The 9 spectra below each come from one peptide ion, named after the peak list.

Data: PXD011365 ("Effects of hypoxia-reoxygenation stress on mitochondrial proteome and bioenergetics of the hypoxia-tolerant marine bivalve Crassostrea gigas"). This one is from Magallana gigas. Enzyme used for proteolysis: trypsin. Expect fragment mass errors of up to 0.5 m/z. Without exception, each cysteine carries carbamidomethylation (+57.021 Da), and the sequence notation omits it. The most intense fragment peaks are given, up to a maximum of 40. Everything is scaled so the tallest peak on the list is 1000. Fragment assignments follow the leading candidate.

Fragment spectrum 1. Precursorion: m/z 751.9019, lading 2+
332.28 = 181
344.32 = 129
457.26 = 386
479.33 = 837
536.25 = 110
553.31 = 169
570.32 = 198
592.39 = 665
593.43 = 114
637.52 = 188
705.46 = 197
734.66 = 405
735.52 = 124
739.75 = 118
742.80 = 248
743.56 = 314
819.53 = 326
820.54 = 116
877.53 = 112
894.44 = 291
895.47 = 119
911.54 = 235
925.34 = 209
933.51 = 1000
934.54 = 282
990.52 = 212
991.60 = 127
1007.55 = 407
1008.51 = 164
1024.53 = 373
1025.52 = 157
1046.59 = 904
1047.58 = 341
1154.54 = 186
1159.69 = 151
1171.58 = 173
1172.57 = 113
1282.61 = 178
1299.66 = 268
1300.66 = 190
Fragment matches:
m/z 332.28: y3
m/z 479.33: y4
m/z 592.39: y5
m/z 705.46: y6
m/z 819.53: y7
m/z 933.51: y8
m/z 1046.59: y9
m/z 1159.69: y10
m/z 637.52: y11++
m/z 457.26: b4
m/z 570.32: b5
m/z 911.54: b8
m/z 1024.53: b9
m/z 1171.58: b10
m/z 1299.66: b11
m/z 553.31: b5-NH3
m/z 894.44: b8-NH3
m/z 1007.55: b9-NH3
m/z 1154.54: b10-NH3
m/z 1282.61: b11-NH3
m/z 742.80: p-H2O++
m/z 593.43: y5 M+1
m/z 820.54: y7 M+1
m/z 895.47: b8-NH3 M+1
m/z 934.54: y8 M+1
m/z 1008.51: b9-NH3 M+1
m/z 1025.52: b9 M+1
m/z 1047.58: y9 M+1
m/z 1172.57: b10 M+1
m/z 1300.66: b11 M+1
Assignment: DNNLLNNILFQGK, 99%
Mods: none | Mass error: +0.2 ppm

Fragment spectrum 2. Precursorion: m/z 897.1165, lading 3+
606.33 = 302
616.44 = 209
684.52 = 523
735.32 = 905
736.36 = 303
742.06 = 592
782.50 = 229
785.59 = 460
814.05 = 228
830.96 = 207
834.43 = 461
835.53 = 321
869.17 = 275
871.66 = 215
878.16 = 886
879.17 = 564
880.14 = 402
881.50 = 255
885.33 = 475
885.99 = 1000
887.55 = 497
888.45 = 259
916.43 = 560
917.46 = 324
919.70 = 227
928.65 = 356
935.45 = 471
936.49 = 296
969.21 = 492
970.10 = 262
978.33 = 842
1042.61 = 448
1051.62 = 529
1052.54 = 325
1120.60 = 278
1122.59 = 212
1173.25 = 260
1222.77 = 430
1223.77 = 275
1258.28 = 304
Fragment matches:
m/z 606.33: y5
m/z 735.32: y6
m/z 834.43: y7
m/z 935.45: y8
m/z 1120.60: y10
m/z 782.50: y14++
m/z 887.55: y16++
m/z 916.43: b8
m/z 684.52: b12++
m/z 742.06: b13++
m/z 785.59: b14++
m/z 814.05: b15++
m/z 878.16: b16++
m/z 928.65: b17++
m/z 978.33: b18++
m/z 1042.61: b19++
m/z 1122.59: b20++
m/z 1173.25: b21++
m/z 1222.77: b22++
m/z 1258.28: b23++
m/z 869.17: b16-H2O++
m/z 919.70: b17-H2O++
m/z 736.36: y6 M+1
m/z 835.53: y7 M+1
m/z 917.46: b8 M+1
m/z 936.49: y8 M+1
Assignment: RPAQTQSFPLQLDSGQTVECTVAR, 99%
Mods: only the fixed ones | Mass error: -0.5 ppm

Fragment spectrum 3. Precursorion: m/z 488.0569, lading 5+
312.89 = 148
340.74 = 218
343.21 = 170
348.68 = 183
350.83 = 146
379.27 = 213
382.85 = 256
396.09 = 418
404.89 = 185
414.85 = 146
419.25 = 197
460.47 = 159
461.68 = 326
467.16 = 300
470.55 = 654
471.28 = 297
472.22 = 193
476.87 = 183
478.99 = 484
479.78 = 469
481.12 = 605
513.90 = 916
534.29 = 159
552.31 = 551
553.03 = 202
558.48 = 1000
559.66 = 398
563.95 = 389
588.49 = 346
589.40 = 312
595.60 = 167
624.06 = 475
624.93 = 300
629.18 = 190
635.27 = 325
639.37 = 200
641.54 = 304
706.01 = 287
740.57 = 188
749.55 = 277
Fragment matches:
m/z 340.74: y6++
m/z 404.89: y7++
m/z 558.48: y14+++
m/z 534.29: b5
m/z 382.85: b7++
m/z 641.54: b11++
m/z 749.55: b13++
m/z 740.57: b13-H2O++
m/z 635.27: b6 or y16+++
m/z 706.01: b12++ or y18+++
Assignment: AIHVITEPKEYESMQPIHVSK, 99%
Mods: none | Mass error: -1.5 ppm

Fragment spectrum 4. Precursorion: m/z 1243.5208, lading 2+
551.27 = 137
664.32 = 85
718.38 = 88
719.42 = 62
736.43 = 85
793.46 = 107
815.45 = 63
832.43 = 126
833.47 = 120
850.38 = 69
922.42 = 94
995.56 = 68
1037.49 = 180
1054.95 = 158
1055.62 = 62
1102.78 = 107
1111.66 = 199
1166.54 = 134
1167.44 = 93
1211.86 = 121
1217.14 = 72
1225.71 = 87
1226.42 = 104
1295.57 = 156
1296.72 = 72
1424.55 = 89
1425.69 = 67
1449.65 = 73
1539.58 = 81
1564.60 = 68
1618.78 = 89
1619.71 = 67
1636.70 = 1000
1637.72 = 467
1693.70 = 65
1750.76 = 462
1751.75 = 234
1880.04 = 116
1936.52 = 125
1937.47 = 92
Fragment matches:
m/z 551.27: y4
m/z 664.32: y5
m/z 793.46: y6
m/z 922.42: y7
m/z 1037.49: y8
m/z 1166.54: y9
m/z 1295.57: y10
m/z 1424.55: y11
m/z 1539.58: y12
m/z 1636.70: y13
m/z 1750.76: y14
m/z 1054.95: y17++
m/z 1111.66: y18++
m/z 736.43: b6
m/z 850.38: b7
m/z 1449.65: b12
m/z 1564.60: b13
m/z 1693.70: b14
m/z 1618.78: y13-H2O
m/z 995.56: y16-H2O++
m/z 718.38: b6-H2O
m/z 832.43: b7-H2O
m/z 1167.44: y9 M+1
m/z 1296.72: y10 M+1
m/z 1425.69: y11 M+1
m/z 1637.72: y13 M+1
m/z 1751.75: y14 M+1
Assignment: TYLTQENPDEEEDEEIEQM[Oxidation]K, 99%
Mods: oxidation on M19 | Mass error: -2.2 ppm

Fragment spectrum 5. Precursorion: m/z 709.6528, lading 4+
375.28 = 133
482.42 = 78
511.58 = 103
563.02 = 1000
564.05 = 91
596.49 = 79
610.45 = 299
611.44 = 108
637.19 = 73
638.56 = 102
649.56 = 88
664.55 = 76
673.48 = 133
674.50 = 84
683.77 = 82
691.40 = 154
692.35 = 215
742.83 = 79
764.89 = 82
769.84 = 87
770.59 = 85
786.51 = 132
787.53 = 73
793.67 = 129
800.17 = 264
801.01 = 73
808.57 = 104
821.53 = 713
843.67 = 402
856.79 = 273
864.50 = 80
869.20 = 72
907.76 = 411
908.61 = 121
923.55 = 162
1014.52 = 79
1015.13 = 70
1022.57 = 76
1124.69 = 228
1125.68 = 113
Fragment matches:
m/z 375.28: y3
m/z 673.48: y6
m/z 786.51: y7
m/z 1124.69: y10
m/z 563.02: y10++
m/z 769.84: y14++
m/z 843.67: y15++
m/z 907.76: y16++
m/z 1014.52: y18++
m/z 482.42: b5
m/z 610.45: b7
m/z 808.57: b9
m/z 923.55: b10
m/z 1022.57: b11
m/z 649.56: b13++
m/z 764.89: b15++
m/z 800.17: b16++
m/z 856.79: b17++
m/z 691.40: b8-H2O
m/z 611.44: b7 M+1
m/z 787.53: y7 M+1
m/z 1125.68: y10 M+1
Assignment: VVAVIGAVVDVQFDDALPQILNALEVK, 90%
Mods: none | Mass error: +1.0 ppm

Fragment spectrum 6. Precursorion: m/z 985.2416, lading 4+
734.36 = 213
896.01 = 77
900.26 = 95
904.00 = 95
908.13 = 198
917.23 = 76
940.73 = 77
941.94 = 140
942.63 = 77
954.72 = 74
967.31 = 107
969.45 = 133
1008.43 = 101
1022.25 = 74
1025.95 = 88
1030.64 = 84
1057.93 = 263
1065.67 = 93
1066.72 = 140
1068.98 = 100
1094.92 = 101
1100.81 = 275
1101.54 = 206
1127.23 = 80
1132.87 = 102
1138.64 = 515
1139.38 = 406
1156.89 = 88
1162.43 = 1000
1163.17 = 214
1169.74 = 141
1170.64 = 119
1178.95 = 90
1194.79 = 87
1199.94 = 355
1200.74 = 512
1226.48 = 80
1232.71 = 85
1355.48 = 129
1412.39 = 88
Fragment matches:
m/z 734.36: y6
m/z 917.23: y16++
m/z 1065.67: y19++
m/z 1169.74: y21++
m/z 1226.48: y22++
m/z 1412.39: y26++
m/z 941.94: y26+++
m/z 1138.64: y31+++
m/z 1162.43: y32+++
m/z 1199.94: y33+++
m/z 940.73: b19++
m/z 1068.98: b31+++
m/z 896.01: b18-H2O++
m/z 1100.81: y30+++ or y20++
Assignment: IGGILANEM[Oxidation]TVDDAALHAAIIAINEAIDKEDPEETMK, 90%
Mods: oxidation on M9 | Mass error: +0.9 ppm

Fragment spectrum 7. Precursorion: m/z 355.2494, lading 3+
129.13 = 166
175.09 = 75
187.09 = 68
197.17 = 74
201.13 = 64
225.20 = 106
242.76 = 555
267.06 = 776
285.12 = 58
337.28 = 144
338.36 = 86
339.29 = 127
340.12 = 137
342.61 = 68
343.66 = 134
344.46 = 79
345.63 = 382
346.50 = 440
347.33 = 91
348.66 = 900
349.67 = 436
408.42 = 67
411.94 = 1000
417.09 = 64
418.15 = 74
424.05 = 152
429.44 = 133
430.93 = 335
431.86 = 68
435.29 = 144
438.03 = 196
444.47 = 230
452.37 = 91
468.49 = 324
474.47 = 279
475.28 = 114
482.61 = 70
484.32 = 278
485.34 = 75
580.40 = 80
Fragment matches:
m/z 175.09: y1
m/z 484.32: y4
m/z 411.94: y7++
m/z 468.49: y8++
m/z 452.37: b4
m/z 580.40: b5
m/z 225.20: b2-NH3
m/z 242.76: y4++ or y6+++
m/z 339.29: b3 or b6++
m/z 485.34: y4 M+1
Assignment: KLPLKPVLR, 99%
Mods: none | Mass error: -1.3 ppm

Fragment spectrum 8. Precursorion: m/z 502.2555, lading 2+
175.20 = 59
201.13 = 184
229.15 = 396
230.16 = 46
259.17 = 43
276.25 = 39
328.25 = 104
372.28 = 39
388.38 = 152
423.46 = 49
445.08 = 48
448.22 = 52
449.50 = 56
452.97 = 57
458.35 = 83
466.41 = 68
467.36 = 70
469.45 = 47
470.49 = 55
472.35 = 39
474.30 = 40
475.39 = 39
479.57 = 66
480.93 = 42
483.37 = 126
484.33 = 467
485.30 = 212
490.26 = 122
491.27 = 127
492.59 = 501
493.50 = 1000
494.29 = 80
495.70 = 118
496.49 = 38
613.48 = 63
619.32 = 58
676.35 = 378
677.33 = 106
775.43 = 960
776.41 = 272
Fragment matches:
m/z 491.27: y5
m/z 619.32: y6
m/z 676.35: y7
m/z 775.43: y8
m/z 388.38: y8++
m/z 229.15: b2
m/z 328.25: b3
m/z 474.30: y5-NH3
m/z 201.13: a2 or y2-NH3
m/z 493.50: p-H2O++
m/z 677.33: y7 M+1
m/z 776.41: y8 M+1
Assignment: VEVGQGESAK, 99%
Mods: none | Mass error: -1.7 ppm

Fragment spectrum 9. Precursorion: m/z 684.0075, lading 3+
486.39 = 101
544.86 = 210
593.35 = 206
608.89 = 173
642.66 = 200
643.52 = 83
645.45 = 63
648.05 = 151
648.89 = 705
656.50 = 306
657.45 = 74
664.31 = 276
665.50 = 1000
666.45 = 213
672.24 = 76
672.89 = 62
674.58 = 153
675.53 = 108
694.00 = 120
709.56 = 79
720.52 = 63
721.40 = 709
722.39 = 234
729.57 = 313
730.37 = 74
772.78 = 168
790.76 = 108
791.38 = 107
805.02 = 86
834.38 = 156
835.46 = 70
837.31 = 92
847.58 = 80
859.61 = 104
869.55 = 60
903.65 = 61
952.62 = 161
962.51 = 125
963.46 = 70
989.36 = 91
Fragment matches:
m/z 593.35: y5
m/z 664.31: y6
m/z 721.40: y7
m/z 834.38: y8
m/z 962.51: y9
m/z 790.76: y15++
m/z 989.36: b9
m/z 544.86: b10++
m/z 608.89: b11++
m/z 665.50: b12++
m/z 694.00: b13++
m/z 729.57: b14++
m/z 859.61: b16++
m/z 952.62: b18++
m/z 847.58: y16-H2O++
m/z 486.39: b9-H2O++
m/z 656.50: b12-H2O++
m/z 720.52: b14-H2O++
m/z 722.39: y7 M+1
m/z 835.46: y8 M+1
m/z 963.46: y9 M+1
Assignment: HNSMFGDSLVQIGAPYSVK, 99%
Mods: none | Mass error: +0.8 ppm